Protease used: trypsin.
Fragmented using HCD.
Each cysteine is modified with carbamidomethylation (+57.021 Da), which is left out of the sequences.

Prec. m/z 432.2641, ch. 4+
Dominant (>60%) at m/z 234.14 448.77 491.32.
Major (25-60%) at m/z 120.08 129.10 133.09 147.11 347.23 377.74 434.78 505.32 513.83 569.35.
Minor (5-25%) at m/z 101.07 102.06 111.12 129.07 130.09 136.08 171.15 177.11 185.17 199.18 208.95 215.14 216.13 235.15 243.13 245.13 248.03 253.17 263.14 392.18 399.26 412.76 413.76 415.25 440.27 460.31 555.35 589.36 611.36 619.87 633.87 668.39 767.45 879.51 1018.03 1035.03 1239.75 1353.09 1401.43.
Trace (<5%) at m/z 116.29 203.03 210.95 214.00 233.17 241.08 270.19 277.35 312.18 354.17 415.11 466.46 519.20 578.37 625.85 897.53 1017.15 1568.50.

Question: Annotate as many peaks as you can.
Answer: y1 = 147.11; y2 = 234.14; y3 = 347.23; y4 = 460.31; y5 = 589.36; b2 = 270.19; b7^2+ = 377.74; b9^2+ = 448.77; b10^2+ = 505.32; b11^2+ = 569.35; b12^2+ = 633.87; y1-H2O = 129.10; y1-NH3 = 130.09; y2-H2O = 216.13; b2-NH3 = 253.17; b9-NH3 = 879.51; int EL-CO = 215.14; int EL = 243.13; imm(Q) = 101.07; imm(E) = 102.06

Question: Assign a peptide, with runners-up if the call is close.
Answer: IRGSLARAALQELLSK
Certainty: firm

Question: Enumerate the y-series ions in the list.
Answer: y1, y2, y3, y4 and y5.